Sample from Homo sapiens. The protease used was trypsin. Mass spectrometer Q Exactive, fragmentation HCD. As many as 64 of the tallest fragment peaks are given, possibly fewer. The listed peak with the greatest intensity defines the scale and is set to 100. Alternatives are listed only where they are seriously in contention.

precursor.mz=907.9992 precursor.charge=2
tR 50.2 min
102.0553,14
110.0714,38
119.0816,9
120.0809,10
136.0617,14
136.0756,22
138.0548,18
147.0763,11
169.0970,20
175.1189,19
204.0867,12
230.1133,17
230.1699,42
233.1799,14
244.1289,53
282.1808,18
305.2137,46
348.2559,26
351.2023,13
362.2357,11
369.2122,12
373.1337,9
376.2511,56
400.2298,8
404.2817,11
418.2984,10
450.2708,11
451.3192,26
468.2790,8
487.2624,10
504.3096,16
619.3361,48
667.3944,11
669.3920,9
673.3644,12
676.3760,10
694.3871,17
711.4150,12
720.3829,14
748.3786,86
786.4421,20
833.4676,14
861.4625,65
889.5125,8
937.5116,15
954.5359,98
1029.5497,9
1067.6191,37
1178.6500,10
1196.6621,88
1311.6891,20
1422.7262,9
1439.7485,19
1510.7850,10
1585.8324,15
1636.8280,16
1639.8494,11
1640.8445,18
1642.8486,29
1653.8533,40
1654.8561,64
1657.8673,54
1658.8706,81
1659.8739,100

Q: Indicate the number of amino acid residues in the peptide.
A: 14 residues.

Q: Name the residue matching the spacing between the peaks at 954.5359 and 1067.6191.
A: Gap 113.0832: leucine or isoleucine (L/I), residue mass 113.0841.

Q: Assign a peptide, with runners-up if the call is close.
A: [+304.2071]-AQDEIPALSVSRPQ
Match confidence: high, 99%

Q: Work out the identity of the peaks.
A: 102.06 E immonium, 147.08 y_1, 169.10 internal PA, 244.13 y_2, 282.18 internal IPA, 305.21 tag ion, 348.26 a_1, 369.21 internal PALS, 373.13 internal QDE, 376.25 b_1, 400.23 y_3, 468.28 internal PALSV, 487.26 y_4, 504.31 b_2, 619.34 b_3, 673.36 y_6, 720.38 y_13^2, 748.38 b_4, 786.44 y_7, 833.47 a_5, 861.46 b_5, 937.51 y_9-NH3, 954.54 y_9, 1029.55 b_7, 1067.62 y_10, 1178.65 y_11-H2O, 1196.66 y_11, 1311.69 y_12, 1422.73 y_13-NH3, 1439.75 y_13

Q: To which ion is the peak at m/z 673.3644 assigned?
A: m/z 673.3644 is labelled y_6, which refers to the last 6 residues (SVSRPQ), charge 1+.

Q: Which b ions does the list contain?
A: b1, b2, b3, b4, b5 and b7.

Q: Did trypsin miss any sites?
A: Count: 0.

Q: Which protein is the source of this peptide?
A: 26S proteasome regulatory subunit 6B (PSMC4, P43686), residues 11 to 24.